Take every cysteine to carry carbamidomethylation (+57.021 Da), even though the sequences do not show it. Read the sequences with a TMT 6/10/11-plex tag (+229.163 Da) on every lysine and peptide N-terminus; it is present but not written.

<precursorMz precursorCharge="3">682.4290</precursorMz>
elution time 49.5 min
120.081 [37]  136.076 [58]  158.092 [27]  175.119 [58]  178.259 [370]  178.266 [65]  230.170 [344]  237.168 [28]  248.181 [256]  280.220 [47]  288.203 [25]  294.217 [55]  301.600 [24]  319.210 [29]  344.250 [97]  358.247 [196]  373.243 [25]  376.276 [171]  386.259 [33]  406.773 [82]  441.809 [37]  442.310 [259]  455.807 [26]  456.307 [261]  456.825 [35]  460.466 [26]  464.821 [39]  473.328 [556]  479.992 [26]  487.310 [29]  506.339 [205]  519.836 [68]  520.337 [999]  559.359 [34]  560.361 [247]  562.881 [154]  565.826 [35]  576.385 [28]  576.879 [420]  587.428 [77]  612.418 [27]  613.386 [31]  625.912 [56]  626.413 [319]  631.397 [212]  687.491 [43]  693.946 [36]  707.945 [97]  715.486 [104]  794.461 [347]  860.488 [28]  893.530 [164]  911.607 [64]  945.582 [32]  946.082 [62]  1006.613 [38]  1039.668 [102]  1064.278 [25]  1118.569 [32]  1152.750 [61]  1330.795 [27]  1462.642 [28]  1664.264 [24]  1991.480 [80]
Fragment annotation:
376.276: y1
473.328: y2
237.168: y2²⁺
560.361: y3
631.397: y4
794.461: y5
893.530: y6
1006.613: y7
1330.795: y10
587.428: b1
294.217: b1²⁺
715.486: b2
358.247: b2²⁺
406.773: b3²⁺
911.607: b4
456.307: b4²⁺
1039.668: b5
520.337: b5²⁺
1152.750: b6
576.879: b6²⁺
626.413: b7²⁺
707.945: b8²⁺
613.386: y4-H2O
687.491: a2
136.076: Y immonium
230.170: intact tag
Candidate: KQPVQIVYASPK, 0.99
Modifications: only the fixed ones
Calculated monoisotopic mass: 2044.2653 Da
Cleavages seen: 11 of 11
Observed mass: 2044.265 Da

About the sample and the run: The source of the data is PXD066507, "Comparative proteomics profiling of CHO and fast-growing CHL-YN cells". The sample comes from Cricetulus griseus. Experimental condition: tmt channels: CHO-K1-IgG cells, CHL-YN-IgG cells, lung tissue (triplicates); fraction: 23. Proteins were digested with trypsin. Instrument: Orbitrap Fusion Lumos, HCD.